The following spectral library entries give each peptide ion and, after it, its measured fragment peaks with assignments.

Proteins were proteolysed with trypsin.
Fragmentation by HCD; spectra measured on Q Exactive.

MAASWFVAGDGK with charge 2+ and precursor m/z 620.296
86.097 93
101.071 16
102.055 9
104.053 15 Imm-M
110.071 9
116.071 9
120.081 35 Imm-F
129.102 22 y1-H2O
130.086 7 y1-NH3
136.075 45
143.117 14
147.112 13 y1
155.081 6
157.133 12
159.092 7 Imm-W
171.112 7
173.128 15
175.089 19 a2
175.118 29
183.149 8
185.128 9
199.144 9
201.123 20
203.084 23 b2
204.134 17 y2
211.143 100
230.113 7 int(AAS)
235.106 12
239.138 22
241.100 13
244.129 9
249.159 11
269.131 14
274.121 16 b3
288.202 10
308.196 21
319.170 8
336.188 7
375.235 7
384.157 14
447.220 11 y5
448.215 8
449.273 7
546.288 9 y6
569.777 13
577.255 7
587.325 7
592.238 17
690.338 12
693.354 17 y7
745.425 10
763.433 10
789.409 16
790.403 8
794.418 7
868.486 13
879.437 9 y8
902.490 22
963.481 7
966.453 12
979.510 7
999.541 50
1037.502 12 y10
1122.612 11
Conf.: 99%

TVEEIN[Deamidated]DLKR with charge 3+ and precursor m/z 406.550
86.097 100 Imm-L/I
96.771 7
101.071 18
102.055 10 Imm-E
110.071 6
120.080 19
129.065 4
129.102 26
130.086 11
136.075 13
141.102 18
142.122 14
143.117 12
147.112 18
152.106 6
169.096 14
169.132 5
173.128 85 a2
175.118 26 y1
187.143 88
191.145 4
193.096 12
195.076 5
197.128 12
201.123 20 b2
213.086 4
215.138 23
226.664 8
229.117 6
231.096 9
241.080 9
246.155 14
259.091 16
282.179 5
323.679 14 y5++
332.654 10
335.864 17
349.668 4
374.213 5
375.197 6
380.219 12 y6++
393.189 6
416.297 10 y3
419.249 68
435.736 8 y7-H2O++
454.766 6
480.316 6
500.256 19 y8-H2O++
503.293 23
504.239 6
509.261 9 y8++
531.319 8 y4
533.281 26
567.251 5
590.333 8
597.277 29
634.332 10
646.348 40 y5
698.322 15
699.335 8
740.431 4
759.430 14 y6
837.490 23
908.521 5
Conf.: 99%